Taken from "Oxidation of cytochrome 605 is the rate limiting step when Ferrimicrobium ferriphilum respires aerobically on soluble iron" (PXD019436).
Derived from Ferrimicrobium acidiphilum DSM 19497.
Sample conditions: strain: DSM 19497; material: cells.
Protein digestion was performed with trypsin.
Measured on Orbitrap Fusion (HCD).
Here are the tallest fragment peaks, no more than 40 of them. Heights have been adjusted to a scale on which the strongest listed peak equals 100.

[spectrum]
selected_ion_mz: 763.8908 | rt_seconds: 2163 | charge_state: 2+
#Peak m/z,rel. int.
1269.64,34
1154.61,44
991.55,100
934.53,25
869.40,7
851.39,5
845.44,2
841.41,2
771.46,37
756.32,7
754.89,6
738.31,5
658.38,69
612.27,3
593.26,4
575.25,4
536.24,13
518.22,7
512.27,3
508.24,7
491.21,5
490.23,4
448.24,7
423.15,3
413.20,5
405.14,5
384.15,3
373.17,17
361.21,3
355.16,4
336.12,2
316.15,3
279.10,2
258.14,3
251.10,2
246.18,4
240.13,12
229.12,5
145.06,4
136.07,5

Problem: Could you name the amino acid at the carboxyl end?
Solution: K, that is, lysine.

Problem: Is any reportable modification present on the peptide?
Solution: No reportable modification.

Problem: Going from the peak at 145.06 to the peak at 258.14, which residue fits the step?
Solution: Observed 113.08, residue mass 113.08, matched to leucine or isoleucine (L/I).

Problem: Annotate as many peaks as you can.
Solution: y2 246.18; y3 361.21; y4 448.24; y6 658.38; y7 771.46; y8 934.53; y9 991.55; y10 1154.61; y11 1269.64; b2 145.06; b3 258.14; b4 373.17; b5 536.24; b6 593.26; b7 756.32; b8 869.40; b3-H2O 240.13; b4-H2O 355.16; b5-H2O 518.22; b6-H2O 575.25; b7-H2O 738.31; b8-H2O 851.39; a5 508.24; a8 841.41; precursor-H2O++ 754.89; internal LD 229.12; internal DY-CO 251.10; internal DY 279.10; internal SLD 316.15; internal DYG 336.12; internal YGY 384.15; internal PLSD 413.20; internal PLSDV 512.27; immonium Y 136.07

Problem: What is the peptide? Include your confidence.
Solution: GSLDYGYLPLSDVK
ID confidence: 99%

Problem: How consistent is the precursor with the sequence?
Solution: Calc. m/z 763.8905, error +0.4 ppm.

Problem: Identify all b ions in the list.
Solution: b2, b3, b4, b5, b6, b7 and b8.

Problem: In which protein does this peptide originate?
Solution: Bacterial extracellular solute-binding protein (FEAC_02050, A0A0D8FX36), residues 297 to 310.